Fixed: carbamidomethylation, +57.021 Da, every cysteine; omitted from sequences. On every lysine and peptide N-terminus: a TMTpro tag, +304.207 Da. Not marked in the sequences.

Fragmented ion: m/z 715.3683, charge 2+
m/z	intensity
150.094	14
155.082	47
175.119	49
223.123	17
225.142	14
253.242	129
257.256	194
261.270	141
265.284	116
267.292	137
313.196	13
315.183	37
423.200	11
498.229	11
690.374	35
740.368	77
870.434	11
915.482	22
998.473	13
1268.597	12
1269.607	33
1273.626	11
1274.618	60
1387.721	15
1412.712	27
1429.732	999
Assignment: QQEPGAPGGER [0.90]
Modifications: only the fixed ones | Molecular formula: C53[13C]7H97N17[15N]2O21 | Precursor mass error: -4.3 ppm | Protein's organism: Cricetulus griseus | Neutral mass: 1428.722 Da | Order taken from the database: Q1-E3, P4-A6, P7-E10
Assignments: 175.119 [y1+], 498.229 [y5-NH3+], 690.374 [b3+], 740.368 [y8+], 915.482 [b6+], 1429.732 [precursor+]

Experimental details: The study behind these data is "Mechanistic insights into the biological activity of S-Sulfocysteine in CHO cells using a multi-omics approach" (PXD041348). The origin of the sample is Cricetulus griseus. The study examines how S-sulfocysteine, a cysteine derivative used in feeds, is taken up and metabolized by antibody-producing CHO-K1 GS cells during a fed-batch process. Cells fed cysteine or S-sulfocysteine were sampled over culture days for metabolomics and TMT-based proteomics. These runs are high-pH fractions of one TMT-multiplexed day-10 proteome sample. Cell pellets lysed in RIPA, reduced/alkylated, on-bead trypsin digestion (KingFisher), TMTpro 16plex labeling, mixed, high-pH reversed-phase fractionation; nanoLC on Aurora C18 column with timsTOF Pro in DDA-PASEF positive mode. Experimental condition: run type: fraction series; strain: CHO-K1 GS; material: cells; extract: tryptic peptides, high pH reversed-phase fraction; fraction: fraction 1. The digestion used trypsin. Analysis was carried out on timsTOF Pro.